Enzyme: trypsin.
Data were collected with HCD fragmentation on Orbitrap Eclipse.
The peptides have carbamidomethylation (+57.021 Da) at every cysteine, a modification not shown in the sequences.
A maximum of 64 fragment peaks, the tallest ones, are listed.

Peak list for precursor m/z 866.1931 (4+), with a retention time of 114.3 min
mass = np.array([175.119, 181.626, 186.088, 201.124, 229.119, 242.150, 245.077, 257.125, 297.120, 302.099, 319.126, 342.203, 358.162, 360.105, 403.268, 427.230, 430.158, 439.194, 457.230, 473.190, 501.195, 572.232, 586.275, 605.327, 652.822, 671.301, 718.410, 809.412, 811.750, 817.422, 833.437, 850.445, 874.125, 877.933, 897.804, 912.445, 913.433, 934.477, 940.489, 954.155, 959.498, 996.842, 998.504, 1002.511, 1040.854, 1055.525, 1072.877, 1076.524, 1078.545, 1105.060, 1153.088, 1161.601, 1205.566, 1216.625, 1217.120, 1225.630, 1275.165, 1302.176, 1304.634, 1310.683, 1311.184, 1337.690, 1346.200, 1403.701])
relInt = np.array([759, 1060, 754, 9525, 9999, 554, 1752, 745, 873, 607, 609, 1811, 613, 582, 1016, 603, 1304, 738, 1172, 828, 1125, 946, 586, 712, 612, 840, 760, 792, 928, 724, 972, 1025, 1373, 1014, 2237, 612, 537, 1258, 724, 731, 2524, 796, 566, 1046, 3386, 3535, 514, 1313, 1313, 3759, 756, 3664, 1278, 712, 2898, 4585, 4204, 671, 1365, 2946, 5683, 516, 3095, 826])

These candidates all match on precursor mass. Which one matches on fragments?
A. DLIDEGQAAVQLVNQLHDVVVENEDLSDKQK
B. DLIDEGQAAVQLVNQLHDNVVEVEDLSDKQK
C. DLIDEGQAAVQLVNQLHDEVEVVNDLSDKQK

Choose A, DLIDEGQAAVQLVNQLHDVVVENEDLSDKQK.

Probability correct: 0.99
Fragment ions: [(186.088, "int GQ"), (201.124, "a2"), (229.119, "b2"), (242.150, "int QL"), (245.077, "int DE"), (257.125, "int GQA"), (302.099, "int DEG"), (342.203, "b3"), (358.162, "int IDE"), (403.268, "y3"), (430.158, "int DEGQ"), (457.230, "b4"), (586.275, "b5"), (605.327, "y5"), (652.822, "y11++"), (718.410, "y6"), (817.422, "y21+++"), (833.437, "y7"), (850.445, "y22+++"), (874.125, "y23+++"), (877.933, "y15++"), (897.804, "y24+++"), (913.433, "b9"), (934.477, "y16++"), (940.489, "y25+++"), (959.498, "y26+++"), (998.504, "y17++"), (1002.511, "y27+++"), (1040.854, "y28+++"), (1055.525, "y18++"), (1076.524, "y9"), (1078.545, "y29+++"), (1105.060, "y19++"), (1153.088, "y20-NH3++"), (1161.601, "y20++"), (1205.566, "y10"), (1216.625, "y21-H2O++"), (1217.120, "y21-NH3++"), (1225.630, "y21++"), (1275.165, "y22++"), (1302.176, "y23-NH3++"), (1304.634, "y11"), (1310.683, "y23++"), (1311.184, "y23++ isotope"), (1337.690, "y24-NH3++"), (1346.200, "y24++"), (1403.701, "y12")]